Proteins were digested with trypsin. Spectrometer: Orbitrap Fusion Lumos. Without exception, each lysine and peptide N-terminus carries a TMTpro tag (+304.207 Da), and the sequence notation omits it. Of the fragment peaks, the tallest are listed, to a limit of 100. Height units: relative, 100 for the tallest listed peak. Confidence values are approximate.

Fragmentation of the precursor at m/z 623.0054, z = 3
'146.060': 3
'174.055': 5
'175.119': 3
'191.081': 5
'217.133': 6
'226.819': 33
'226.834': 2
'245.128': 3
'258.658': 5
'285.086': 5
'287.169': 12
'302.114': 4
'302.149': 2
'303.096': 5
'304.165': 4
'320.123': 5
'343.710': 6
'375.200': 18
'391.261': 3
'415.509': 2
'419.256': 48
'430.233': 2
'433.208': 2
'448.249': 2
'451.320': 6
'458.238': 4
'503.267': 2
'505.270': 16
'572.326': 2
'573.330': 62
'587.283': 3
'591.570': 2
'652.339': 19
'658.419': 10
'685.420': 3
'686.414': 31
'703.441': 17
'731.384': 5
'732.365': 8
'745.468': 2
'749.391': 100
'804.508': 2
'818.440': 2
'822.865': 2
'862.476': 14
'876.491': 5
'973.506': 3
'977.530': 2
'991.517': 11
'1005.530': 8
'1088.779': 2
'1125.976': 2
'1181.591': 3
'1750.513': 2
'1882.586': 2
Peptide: NPGLW(kyn)ELPFGTTAR - 90%
Modifications: oxidation to kynurenine on W5
Chemical formula: C79[13C]7H132N20[15N]2O24
Calculated mass: 1865.9960 Da
Precursor error: -0.9 ppm
Matched intensity: 75%
Bond coverage: 10 of 13
Order not shown by the fragments: P2-G3, T11-A13
Peak assignments: y1 = 175.119, y4 = 448.249, y5 = 505.270, y6 = 652.339, y7 = 749.391, y7++ = 375.200, y8 = 862.476, y9 = 991.517, y10 = 1181.591, b1 = 419.256, b3 = 573.330, b4 = 686.414, b5 = 876.491, b6 = 1005.530, y7-H2O = 731.384, y7-NH3 = 732.365, y9-H2O = 973.506, a1 = 391.261, a4 = 658.419, a6 = 977.530, internal PF-CO = 217.133, internal PF = 245.128, internal W(kyn)E-H2O = 302.114, internal PFG = 302.149, internal LW(kyn) = 304.165, internal W(kyn)E = 320.123, internal LW(kyn)E = 433.208, internal PGLW(kyn) = 458.238, internal PGLW(kyn)E = 587.283